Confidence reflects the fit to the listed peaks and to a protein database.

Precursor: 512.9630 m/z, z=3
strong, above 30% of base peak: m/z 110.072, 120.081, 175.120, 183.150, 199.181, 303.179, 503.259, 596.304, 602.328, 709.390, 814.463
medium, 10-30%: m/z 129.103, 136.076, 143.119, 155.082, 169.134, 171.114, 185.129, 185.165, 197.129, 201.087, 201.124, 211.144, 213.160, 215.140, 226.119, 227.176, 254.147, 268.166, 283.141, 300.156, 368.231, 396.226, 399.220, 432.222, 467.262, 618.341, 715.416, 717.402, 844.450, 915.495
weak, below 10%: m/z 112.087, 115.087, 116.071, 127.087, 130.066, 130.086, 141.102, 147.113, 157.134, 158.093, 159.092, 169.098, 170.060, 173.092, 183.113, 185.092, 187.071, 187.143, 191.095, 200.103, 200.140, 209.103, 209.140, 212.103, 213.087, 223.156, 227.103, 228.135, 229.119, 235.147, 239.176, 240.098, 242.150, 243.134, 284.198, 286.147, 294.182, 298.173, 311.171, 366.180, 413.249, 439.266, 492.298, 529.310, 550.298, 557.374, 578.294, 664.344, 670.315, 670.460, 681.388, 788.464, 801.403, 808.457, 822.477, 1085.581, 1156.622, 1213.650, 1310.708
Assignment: LLPGAGLAELVAEQR, 0.99
Modifications: none
Mass error: +0.0 ppm
Cleavages seen: 11 of 14
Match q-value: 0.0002
Protein match: Tyrocidine synthase 3 (tycC3, A0ABY3YY77)
Organism: Streptomyces rimosus
Neutral mass: 1535.867 Da
Fragment annotation: y4 at 503.259, y5 at 602.328, a2 at 199.181, y2 at 303.179, y1 at 175.120, y3 at 432.222, int(PGAGL) at 396.226, y6 at 715.416, int(VAE) at 300.156, int(PGAGLA) at 467.262, y8 at 915.495, int(PGA) at 226.119, int(PGAG) at 283.141, b2 at 227.176, y7 at 844.450, int(LPG) at 268.166, y2-NH3 at 286.147, int(AGL) at 242.150, y13 at 1310.708, y1-NH3 at 158.093, int(LVA) at 284.198, y12 at 1213.650, imm R-NH3 at 112.087, y11 at 1156.622, b9 at 822.477

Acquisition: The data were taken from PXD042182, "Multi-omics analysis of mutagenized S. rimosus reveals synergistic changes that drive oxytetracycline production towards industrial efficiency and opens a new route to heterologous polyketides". The sample comes from Streptomyces rimosus subsp. rimosus. Multi-omics comparison of wild-type Streptomyces rimosus with a classical-mutagenesis oxytetracycline hyperproducer, and a derivative in which the oxytetracycline cluster was deleted, grown in mannitol minimal medium. Label-free proteomes were taken during the oxytetracycline production phase (24 h) in biological triplicates. The runs here are MaxQuant peak-list partitions that each contain spectra from all samples. Conditions of this sample: material: cells. The sample was digested using trypsin. The mass spectrometer used for acquisition was Q Exactive HF. Fragment m/z values are singly charged equivalents where a charge could be assigned, and as recorded otherwise.